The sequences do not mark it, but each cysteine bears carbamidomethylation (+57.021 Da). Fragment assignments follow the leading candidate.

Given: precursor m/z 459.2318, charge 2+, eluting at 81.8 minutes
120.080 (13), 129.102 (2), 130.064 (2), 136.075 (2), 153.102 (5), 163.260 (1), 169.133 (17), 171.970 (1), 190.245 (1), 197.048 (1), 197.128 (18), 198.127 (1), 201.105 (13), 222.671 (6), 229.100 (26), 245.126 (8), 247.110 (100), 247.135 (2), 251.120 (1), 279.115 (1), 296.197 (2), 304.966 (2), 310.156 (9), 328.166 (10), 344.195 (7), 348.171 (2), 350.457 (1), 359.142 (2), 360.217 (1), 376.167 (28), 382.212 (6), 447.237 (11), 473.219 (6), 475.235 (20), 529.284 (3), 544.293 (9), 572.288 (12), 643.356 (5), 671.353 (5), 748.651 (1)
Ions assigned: y2 = 247.110, PMF internal = 376.167, y2-18 = 229.100, b4 = 475.235, b2 = 197.128, a2 = 169.133, imm(F) = 120.080, b5 = 572.288, a4 = 447.237, b3 = 328.166, b3-18 = 310.156, a5 = 544.293, FP internal = 245.126, FPV internal = 344.195, PMFP internal = 473.219, a6 = 643.356, b6 = 671.353, MF-28 internal = 251.120, MF internal = 279.115
ID: VPMFPVPM (strong, 95%)
Formula: C44H68N8O9S2 | Theoretical neutral mass: 916.4551 Da | Precursor error: -6.6 ppm | Matched intensity: 84% | Cleavages seen: 5 of 7 | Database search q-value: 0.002 | Organism: Mus musculus | Precursor neutral mass: 916.449 Da

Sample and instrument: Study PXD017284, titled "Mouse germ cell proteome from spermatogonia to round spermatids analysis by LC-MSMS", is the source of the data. This one is from Mus musculus. Lysis in urea/thiourea/SDS buffer, DTT reduction, IAM alkylation, trypsin digestion; high-pH reversed-phase fractionation into five fractions; Ultimate 3000 nanoLC with Q Exactive HF data-dependent MS/MS. Sample details: material: male germ cells; fraction: fraction 4. The peptides result from digestion with trypsin. Mass spectrometer: Q Exactive HF. Fragmentation method: HCD.